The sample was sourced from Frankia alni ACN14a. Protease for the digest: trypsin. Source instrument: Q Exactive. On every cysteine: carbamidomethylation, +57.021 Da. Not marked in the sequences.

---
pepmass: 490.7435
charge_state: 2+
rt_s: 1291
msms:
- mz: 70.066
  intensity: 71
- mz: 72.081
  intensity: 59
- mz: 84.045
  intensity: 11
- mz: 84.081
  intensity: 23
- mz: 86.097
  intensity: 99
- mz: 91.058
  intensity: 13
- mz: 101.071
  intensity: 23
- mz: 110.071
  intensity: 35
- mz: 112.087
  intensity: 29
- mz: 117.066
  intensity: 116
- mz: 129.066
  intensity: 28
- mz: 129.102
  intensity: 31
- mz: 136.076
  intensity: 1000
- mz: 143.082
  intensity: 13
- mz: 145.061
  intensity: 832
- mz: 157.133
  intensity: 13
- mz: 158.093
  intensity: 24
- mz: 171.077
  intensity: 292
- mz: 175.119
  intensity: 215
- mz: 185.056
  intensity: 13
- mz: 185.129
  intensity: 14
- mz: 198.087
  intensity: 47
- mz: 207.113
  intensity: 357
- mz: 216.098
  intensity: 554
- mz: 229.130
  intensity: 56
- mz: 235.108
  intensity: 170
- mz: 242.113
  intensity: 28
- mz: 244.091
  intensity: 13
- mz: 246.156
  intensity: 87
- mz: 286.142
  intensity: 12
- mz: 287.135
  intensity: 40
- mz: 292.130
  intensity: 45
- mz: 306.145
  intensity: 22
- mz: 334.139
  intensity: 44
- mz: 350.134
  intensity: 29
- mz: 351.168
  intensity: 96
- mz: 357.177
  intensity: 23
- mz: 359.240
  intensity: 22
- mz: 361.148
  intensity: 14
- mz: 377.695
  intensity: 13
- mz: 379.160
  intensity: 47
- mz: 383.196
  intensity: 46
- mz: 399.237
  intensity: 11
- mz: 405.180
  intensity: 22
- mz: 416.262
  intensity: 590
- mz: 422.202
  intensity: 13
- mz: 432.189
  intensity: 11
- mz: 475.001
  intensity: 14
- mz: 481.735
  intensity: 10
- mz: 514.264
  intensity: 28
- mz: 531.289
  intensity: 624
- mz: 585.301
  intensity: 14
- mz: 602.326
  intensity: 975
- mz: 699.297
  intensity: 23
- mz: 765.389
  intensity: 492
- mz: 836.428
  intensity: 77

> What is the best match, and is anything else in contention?
SGAYADGIAR
How sure: very high, 99%
Not ruled out: none close

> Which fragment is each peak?
| m/z | ion |
|---|---|
| 86.097 | imm(L/I) |
| 101.071 | int. GA-CO |
| 112.087 | imm(R-NH3) |
| 117.066 | a2 |
| 129.066 | int. GA |
| 136.076 | imm(Y) |
| 145.061 | b2 |
| 157.133 | int. IA-CO |
| 158.093 | y1-NH3 |
| 175.119 | y1 |
| 185.129 | int. IA |
| 198.087 | b3-H2O |
| 207.113 | int. AY-CO |
| 216.098 | b3 |
| 229.130 | y2-NH3 |
| 235.108 | int. AY |
| 244.091 | int. ADG |
| 246.156 | y2 |
| 286.142 | int. DGI |
| 292.130 | int. GAY |
| 306.145 | int. AYA |
| 350.134 | int. YAD |
| 351.168 | a4 |
| 357.177 | int. ADGI |
| 359.240 | y3 |
| 361.148 | b4-H2O |
| 379.160 | b4 |
| 383.196 | y7^2 |
| 399.237 | y4-NH3 |
| 416.262 | y4 |
| 432.189 | b5-H2O |
| 481.735 | parent-H2O^2 |
| 514.264 | y5-NH3 |
| 531.289 | y5 |
| 585.301 | y6-NH3 |
| 602.326 | y6 |
| 765.389 | y7 |
| 836.428 | y8 |

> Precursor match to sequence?
Calculated m/z: 490.7434; error: +0.1 ppm.

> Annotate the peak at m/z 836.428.
The ion at m/z 836.428 is y8, corresponding to the last 8 residues (AYADGIAR), charge 1+.

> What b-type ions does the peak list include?
b2, b3 and b4.